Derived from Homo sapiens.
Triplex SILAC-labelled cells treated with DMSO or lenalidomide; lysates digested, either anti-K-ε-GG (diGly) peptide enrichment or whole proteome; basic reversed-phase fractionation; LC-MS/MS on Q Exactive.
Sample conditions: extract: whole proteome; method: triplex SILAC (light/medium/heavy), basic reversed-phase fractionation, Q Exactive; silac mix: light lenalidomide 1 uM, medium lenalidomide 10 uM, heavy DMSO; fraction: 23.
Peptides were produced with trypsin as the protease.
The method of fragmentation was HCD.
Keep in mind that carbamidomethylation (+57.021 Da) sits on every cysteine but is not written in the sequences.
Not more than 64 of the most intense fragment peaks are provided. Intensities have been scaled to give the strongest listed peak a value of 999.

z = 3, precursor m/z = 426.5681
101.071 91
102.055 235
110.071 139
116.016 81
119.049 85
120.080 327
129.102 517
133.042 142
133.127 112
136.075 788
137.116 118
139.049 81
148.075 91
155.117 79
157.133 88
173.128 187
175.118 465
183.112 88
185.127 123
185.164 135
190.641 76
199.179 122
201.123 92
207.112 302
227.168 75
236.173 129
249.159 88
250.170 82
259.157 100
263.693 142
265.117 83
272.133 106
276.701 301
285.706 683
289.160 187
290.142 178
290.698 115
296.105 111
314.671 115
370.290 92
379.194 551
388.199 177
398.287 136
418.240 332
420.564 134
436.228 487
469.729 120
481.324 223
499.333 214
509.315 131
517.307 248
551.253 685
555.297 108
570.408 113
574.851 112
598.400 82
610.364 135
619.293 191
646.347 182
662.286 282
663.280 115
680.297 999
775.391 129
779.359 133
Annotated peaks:
102.055,Imm-E
120.080,Imm-F
175.118,y1
190.641,b3-H2O 2+
250.170,b4 2+
272.133,y2-NH3
289.160,y2
290.698,b5-H2O 2+
370.290,a3
398.287,b3
420.564,p-H2O 3+
436.228,y3
481.324,b4-H2O
499.333,b4
551.253,y4
570.408,a5
598.400,b5
662.286,y5-H2O
680.297,y5
779.359,y6
Assignment: RKLTVEDFNR (0.99)
Formula: C55H92N18O17
Precursor mass error: -4.9 ppm
Matched intensity: 39%
Bond coverage: 7 of 9
From protein: TAF6-like RNA polymerase II p300/CBP-associated factor-associated factor 65 kDa subunit 6L (TAF6L, Q9Y6J9)
Protein positions: 61-70
Measured neutral mass: 1276.682 Da
Residues the ladder does not order: R1-L3